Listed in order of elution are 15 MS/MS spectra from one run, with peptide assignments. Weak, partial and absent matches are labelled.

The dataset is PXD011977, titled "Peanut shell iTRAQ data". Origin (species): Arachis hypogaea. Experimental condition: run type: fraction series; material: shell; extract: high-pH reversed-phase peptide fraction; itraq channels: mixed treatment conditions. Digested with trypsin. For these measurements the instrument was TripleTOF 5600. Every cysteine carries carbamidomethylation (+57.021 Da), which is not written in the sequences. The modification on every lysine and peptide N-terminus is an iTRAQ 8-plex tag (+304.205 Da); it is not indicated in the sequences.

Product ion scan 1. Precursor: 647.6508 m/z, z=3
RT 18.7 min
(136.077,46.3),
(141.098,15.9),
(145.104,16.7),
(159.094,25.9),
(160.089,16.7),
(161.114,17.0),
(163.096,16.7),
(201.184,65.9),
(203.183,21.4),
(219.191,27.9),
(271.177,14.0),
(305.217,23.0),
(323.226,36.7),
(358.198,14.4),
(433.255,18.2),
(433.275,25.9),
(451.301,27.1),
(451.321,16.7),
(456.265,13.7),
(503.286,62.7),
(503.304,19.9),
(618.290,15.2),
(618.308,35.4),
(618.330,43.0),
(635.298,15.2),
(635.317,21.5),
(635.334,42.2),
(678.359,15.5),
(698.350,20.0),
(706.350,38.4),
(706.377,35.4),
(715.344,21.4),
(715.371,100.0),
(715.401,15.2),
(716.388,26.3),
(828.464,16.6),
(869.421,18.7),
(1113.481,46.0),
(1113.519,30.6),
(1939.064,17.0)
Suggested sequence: QSDAYEDLPN[Deamidated]SQIR, 0.90 or QSDAYEDLPNSQ[Deamidated]IR, 0.10
Precursor error: -6.4 ppm
Matched intensity: 49%
Residues the ladder does not order: S2-D3, E6-D7, S11-R14
Fragment assignments for the leading candidate:
mz,ion
715.37,y6
503.29,y4
136.08,immonium Y
618.33,y5
635.33,b3
618.31,b3-17
706.38,b4
1113.52,b7
433.28,b1
305.22,whole tag
698.35,y6-17
869.42,b5
828.46,y7
618.29,y10(2+)
358.20,y6(2+)
271.18,y2-17

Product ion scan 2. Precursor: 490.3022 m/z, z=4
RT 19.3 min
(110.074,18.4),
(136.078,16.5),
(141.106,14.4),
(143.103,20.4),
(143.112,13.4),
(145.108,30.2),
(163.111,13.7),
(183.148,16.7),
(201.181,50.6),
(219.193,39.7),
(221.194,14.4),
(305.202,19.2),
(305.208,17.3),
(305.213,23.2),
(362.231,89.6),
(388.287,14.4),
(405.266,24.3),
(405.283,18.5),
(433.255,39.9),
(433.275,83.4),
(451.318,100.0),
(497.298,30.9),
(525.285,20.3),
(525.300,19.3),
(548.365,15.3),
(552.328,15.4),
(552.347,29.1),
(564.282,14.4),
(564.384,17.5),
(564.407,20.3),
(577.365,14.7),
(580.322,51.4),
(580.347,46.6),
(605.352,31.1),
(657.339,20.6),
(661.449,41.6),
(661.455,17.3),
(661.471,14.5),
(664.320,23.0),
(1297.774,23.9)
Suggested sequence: GAFLN[Deamidated]GKPIK, 0.95
Precursor error: -16.9 ppm
Matched intensity: 39%
Residues the ladder does not order: L4-K7
Fragment assignments:
mz,ion
451.32,y1
362.23,b1
433.28,b2
580.35,b3
552.35,a3
1297.77,b7
305.21,whole tag
564.41,y2
405.28,a2
661.46,y3

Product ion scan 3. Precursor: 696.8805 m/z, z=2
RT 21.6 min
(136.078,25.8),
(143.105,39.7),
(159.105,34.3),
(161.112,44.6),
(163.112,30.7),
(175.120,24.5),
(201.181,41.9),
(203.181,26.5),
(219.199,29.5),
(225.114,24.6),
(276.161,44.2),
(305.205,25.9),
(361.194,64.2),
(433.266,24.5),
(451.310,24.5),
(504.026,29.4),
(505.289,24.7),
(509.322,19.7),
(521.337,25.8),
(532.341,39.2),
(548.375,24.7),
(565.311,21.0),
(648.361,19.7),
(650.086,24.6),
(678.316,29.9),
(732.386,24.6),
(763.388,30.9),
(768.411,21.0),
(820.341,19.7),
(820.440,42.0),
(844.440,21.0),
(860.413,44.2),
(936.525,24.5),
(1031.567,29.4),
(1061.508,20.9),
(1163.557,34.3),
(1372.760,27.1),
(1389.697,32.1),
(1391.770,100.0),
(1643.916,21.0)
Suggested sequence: QVPSSIDWR via the M+1 peak, 0.98
Matched intensity: 20%
Residues the ladder does not order: S4-D7
Fragment assignments:
mz,ion
361.19,y2
860.41,y7
532.34,b2
763.39,y6
1031.57,b7
175.12,y1
433.27,b1

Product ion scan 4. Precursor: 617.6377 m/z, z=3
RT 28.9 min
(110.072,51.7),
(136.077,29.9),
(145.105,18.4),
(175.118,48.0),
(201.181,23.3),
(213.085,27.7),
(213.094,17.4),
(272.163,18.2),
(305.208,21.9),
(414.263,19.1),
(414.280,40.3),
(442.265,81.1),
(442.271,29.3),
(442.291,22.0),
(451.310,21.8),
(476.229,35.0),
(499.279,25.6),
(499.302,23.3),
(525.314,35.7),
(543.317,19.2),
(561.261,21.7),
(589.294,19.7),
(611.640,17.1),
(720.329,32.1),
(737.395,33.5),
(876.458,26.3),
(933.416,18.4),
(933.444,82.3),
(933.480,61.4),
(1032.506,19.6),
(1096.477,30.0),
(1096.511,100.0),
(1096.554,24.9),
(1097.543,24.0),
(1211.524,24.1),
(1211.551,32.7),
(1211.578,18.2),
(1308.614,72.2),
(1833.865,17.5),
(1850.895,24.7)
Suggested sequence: HTPN[Deamidated]YGGVMLWDR, 0.98
Precursor error: -9.5 ppm
Matched intensity: 47%
Residues the ladder does not order: Y5-G7, V8-L10, W11-D12
Fragment assignments:
mz,ion
1096.51,y9
1308.61,y11
110.07,immonium H
175.12,y1
414.28,a1
525.31,b2-18
476.23,y3
737.40,b4-18
1211.55,y10
136.08,immonium Y
442.27,b1
213.09,internal-PN[Deamidated]
1032.51,b7
543.32,b2
272.16,b2(2+)
611.64,p-18(3+)

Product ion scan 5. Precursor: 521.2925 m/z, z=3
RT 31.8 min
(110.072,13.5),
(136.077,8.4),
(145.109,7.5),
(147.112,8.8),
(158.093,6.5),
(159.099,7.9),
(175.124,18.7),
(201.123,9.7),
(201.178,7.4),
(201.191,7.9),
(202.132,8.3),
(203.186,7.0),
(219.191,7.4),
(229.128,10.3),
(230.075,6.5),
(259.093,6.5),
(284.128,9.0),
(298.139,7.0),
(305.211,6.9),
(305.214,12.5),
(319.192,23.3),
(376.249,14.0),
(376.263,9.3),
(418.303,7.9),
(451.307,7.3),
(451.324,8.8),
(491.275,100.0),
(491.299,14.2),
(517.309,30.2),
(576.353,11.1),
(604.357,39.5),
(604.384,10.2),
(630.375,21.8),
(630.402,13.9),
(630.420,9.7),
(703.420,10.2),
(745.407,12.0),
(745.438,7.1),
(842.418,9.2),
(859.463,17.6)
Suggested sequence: ADLVNN[Deamidated]LGTIAR, 0.90 or ADLVN[Deamidated]NLGTIAR, 0.05
Precursor error: -14.2 ppm
Matched intensity: 48%
Residues the ladder does not order: G8-R12
Fragment assignments for the leading candidate:
mz,ion
491.28,b2
604.36,b3
517.31,y5
859.46,y8
376.25,b1
630.40,y6
745.41,y7
229.13,y2-17
703.42,b4
305.21,whole tag
158.09,y1-17
230.08,internal-NN[Deamidated]

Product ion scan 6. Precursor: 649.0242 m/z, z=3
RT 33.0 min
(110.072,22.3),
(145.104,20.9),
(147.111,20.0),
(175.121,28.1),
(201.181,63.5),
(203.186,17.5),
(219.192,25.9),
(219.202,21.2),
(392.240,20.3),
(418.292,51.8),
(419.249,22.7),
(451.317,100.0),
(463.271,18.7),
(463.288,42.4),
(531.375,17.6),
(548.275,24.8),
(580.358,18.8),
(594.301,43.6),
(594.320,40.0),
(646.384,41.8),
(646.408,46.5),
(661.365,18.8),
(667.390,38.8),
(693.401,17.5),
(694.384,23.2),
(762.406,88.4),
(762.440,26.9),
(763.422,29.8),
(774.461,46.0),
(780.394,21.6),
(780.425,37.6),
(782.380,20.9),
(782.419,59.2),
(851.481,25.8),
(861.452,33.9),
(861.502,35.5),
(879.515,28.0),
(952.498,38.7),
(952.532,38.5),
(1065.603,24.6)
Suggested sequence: SAMVSVIGLDSEK via the M+1 peak, 0.99
Matched intensity: 37%
Residues the ladder does not order: V4-S5, G8-L9
Fragment assignments:
mz,ion
451.32,y1
762.41,b5-18
782.42,y4
463.29,b2
594.32,b3
667.39,y3
952.53,y6
780.43,b5
1065.60,y7
392.24,b1
580.36,y2

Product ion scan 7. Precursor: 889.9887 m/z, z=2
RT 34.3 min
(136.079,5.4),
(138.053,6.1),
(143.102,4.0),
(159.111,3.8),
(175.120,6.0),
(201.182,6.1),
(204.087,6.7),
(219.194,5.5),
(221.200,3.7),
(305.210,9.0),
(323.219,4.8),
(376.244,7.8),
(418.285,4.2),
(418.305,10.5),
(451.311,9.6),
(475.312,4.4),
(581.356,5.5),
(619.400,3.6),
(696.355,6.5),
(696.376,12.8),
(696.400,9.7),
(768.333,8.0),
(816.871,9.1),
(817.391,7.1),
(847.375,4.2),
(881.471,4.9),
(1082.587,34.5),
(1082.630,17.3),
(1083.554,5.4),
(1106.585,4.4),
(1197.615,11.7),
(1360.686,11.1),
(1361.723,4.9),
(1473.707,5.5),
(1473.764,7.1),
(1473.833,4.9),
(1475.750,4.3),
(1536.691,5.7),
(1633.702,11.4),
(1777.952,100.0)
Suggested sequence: LYDPNQAALEALR via the M+1 peak, 0.70
Fragment assignments:
mz,ion
1082.59,y10
696.38,b3
1197.62,y11
1360.69,y12
418.31,b1
305.21,whole tag
1473.76,b11-17
175.12,y1
581.36,b2
1106.59,b7

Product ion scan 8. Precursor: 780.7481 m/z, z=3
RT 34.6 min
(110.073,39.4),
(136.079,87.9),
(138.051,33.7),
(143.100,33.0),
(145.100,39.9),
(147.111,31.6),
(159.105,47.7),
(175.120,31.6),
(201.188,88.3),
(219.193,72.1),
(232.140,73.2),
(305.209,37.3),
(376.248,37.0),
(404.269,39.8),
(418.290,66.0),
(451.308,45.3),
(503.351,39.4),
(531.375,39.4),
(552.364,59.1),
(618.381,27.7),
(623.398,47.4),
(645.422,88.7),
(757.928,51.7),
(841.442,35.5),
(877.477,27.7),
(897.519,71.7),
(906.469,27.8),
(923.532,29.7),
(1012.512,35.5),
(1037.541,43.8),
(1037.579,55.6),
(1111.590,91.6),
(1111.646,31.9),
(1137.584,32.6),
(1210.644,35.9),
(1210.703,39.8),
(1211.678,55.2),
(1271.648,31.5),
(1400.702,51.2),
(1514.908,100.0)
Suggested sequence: LLNYNN[Deamidated]YAEVSMATK, 0.55 or LLNYN[Deamidated]NYAEVSMATK, 0.40
Fragment assignments for the leading candidate:
mz,ion
645.42,b3
418.29,b1
552.36,y2
1400.70,b9
623.40,y3
451.31,y1
1037.54,b6
531.38,b2
305.21,whole tag
1271.65,b8
923.53,y6-17

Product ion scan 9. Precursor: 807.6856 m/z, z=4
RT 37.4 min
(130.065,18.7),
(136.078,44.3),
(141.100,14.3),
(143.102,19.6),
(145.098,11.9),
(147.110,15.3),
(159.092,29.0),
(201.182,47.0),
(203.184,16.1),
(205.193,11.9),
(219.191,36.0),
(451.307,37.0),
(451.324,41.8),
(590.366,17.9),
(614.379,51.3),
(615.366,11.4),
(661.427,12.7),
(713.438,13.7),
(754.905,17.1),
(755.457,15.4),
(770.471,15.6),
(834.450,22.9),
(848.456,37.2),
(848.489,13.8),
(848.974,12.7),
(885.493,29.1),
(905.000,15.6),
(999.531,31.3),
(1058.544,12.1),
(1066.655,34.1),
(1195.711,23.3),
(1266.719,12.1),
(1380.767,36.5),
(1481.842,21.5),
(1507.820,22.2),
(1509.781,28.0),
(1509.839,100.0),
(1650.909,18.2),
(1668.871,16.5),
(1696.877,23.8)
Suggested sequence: TKIDEANEWIYSGINN[Deamidated]GVYK, 0.90
Precursor error: -4.5 ppm
Matched intensity: 54%
Residues the ladder does not order: T1-D4, Y11-G13
Fragment assignments:
mz,ion
1509.84,b8
614.38,y2
136.08,immonium Y
451.32,y1
848.46,b9(2+)
1380.77,b7
1066.66,b4
999.53,y6
885.49,y5
159.09,immonium W
1195.71,b5
1481.84,a8
770.47,y4
905.00,b10(2+)
713.44,y3
1058.54,b13(2+)
1266.72,b6

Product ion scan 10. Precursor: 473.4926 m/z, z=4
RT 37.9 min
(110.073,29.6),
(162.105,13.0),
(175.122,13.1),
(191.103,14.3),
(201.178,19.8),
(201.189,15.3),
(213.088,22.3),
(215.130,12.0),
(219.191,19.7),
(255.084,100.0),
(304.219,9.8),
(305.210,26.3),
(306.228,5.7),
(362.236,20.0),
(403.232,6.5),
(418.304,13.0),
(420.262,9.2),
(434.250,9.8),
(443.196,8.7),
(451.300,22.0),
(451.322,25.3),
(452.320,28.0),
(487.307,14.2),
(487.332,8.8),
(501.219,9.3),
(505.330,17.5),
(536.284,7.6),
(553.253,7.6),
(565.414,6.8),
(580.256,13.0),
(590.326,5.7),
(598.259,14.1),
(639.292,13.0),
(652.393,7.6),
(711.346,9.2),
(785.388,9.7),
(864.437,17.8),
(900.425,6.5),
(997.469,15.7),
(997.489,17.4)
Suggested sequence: GEEGLVHFQWLDR via the M+1 peak, 0.30
Fragment assignments:
mz,ion
110.07,immonium H
305.21,whole tag
362.24,b1
864.44,y6
175.12,y1
403.23,y3

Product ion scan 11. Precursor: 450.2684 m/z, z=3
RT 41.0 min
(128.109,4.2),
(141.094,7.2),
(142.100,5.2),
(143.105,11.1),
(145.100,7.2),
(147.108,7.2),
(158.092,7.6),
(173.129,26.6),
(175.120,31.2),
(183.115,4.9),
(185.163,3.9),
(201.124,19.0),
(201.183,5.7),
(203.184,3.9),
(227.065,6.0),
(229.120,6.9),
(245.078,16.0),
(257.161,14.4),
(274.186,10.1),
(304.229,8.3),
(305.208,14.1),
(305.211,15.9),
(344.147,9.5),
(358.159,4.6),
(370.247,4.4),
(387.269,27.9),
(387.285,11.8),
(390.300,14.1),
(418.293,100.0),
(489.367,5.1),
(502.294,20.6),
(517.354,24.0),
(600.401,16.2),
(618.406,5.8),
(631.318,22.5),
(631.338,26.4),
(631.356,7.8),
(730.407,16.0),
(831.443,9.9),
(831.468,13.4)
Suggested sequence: LVTVEDIVR via the M+1 peak, 0.99
Matched intensity: 69%
Residues the ladder does not order: none
Fragment assignments:
mz,ion
418.29,b1
175.12,y1
387.27,y3
173.13,internal-VT-28
631.34,y5
502.29,y4
201.12,internal-VT
600.40,b3-18
730.41,y6
305.21,whole tag
257.16,y2-17
390.30,a1
831.47,y7
274.19,y2
344.15,internal-VED
158.09,y1-17
229.12,internal-VE
618.41,b3
489.37,a2
358.16,internal-EDI
370.25,y3-17

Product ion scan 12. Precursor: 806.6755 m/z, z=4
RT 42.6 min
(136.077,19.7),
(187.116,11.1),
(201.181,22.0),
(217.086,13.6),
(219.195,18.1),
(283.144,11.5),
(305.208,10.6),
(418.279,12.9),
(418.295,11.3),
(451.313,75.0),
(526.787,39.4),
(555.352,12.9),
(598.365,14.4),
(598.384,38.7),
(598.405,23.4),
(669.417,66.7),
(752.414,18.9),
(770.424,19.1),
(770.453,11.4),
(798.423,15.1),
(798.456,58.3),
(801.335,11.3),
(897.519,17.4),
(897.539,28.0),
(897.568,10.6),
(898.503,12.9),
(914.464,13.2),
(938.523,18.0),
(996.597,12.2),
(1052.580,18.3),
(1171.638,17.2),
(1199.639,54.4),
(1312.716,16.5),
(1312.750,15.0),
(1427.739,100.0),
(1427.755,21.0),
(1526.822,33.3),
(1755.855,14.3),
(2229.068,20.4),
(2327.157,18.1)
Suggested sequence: LHGGTPANFLDVGGNASEGQVVEAFK via the M+1 peak, 0.65 or LHGGTPANFLDVGGN[Deamidated]ASEGQVVEAFK, 0.15
Fragment assignments for the leading candidate:
mz,ion
451.31,y1
669.42,y3
798.46,y4
1199.64,b9
526.79,b8(2+)
598.38,y2
1526.82,b12
897.54,y5
1427.76,b11
1052.58,b8
938.52,b7
1171.64,a9
1312.72,b10
555.35,b2
996.60,y6
770.45,b5
418.30,b1

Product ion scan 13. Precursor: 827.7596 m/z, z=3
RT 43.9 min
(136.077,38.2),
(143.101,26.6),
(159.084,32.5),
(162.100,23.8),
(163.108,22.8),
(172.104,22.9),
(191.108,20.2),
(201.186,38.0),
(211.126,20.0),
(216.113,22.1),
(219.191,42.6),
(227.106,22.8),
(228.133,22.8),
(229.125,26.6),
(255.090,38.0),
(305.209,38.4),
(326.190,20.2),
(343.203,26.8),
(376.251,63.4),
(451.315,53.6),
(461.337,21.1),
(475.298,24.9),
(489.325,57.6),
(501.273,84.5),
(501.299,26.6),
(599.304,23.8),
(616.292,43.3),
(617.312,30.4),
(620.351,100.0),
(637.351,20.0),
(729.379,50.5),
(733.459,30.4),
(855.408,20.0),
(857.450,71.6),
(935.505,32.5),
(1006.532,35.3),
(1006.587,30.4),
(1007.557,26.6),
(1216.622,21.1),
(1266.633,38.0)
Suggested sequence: AIMISDAMETGTVQIN[Deamidated]SAPAR, 0.90
Precursor error: +0.5 ppm
Matched intensity: 47%
Residues the ladder does not order: M3-I4, S5-D6, M8-E9, T10-V13, S17-A18, P19-R21
Fragment assignments:
mz,ion
501.27,y5
857.45,y8
376.25,b1
489.33,b2
729.38,y7
616.29,y6
305.21,whole tag
1266.63,b9
1006.53,b7
935.51,b6
733.46,b4
343.20,y3
229.13,y2-17
599.30,y12-18(2+)
172.10,y3(2+)
461.34,a2

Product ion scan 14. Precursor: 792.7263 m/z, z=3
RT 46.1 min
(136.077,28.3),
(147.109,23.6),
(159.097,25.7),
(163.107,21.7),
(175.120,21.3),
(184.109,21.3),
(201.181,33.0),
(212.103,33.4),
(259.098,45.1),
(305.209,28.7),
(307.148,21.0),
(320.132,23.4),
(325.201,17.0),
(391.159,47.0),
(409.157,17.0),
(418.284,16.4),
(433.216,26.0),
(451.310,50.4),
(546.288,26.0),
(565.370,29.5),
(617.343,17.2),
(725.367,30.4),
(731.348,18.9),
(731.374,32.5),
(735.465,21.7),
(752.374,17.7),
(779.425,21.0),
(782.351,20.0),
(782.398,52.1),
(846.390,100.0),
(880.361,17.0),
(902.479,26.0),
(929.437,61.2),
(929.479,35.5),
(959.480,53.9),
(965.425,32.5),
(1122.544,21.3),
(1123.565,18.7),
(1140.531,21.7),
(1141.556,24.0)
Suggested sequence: SFADGFPN[Deamidated]IYIN[Deamidated]NAEELR, 0.65 or SFADGFPNIYIN[Deamidated]NAEELR via the M+1 peak, 0.30
Fragment assignments for the leading candidate:
mz,ion
846.39,y7
959.48,y8
782.40,b5
391.16,internal-FADG
929.48,b6
731.37,y6
725.37,b4
136.08,immonium Y
546.29,y4
1141.56,b8
175.12,y1
1122.54,y9

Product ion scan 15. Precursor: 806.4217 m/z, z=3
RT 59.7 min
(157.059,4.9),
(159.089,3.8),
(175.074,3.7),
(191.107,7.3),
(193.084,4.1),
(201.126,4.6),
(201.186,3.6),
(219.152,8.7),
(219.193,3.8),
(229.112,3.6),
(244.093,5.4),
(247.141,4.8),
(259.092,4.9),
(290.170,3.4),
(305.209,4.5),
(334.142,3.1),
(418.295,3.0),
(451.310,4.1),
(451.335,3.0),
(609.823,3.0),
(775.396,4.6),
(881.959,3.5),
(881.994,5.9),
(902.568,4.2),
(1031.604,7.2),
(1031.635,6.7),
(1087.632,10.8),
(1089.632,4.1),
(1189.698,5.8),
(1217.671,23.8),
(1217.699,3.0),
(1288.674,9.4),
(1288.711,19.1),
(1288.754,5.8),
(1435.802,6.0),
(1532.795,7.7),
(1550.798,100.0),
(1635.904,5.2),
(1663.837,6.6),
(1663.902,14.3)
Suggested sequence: RLNLTEGEAFDIVFVESSS, 0.99
Precursor error: +0.2 ppm
Matched intensity: 62%
Residues the ladder does not order: R1-T5, G7-E8, F14-S17
Fragment assignments:
mz,ion
1550.80,b11
1217.67,b8
1288.71,b9
1663.90,b12
1532.80,b11-18
1031.60,b6
1435.80,b10
881.99,b13(2+)
1635.90,a12
247.14,internal-VF
305.21,whole tag
902.57,b5
193.08,y2
175.07,y2-18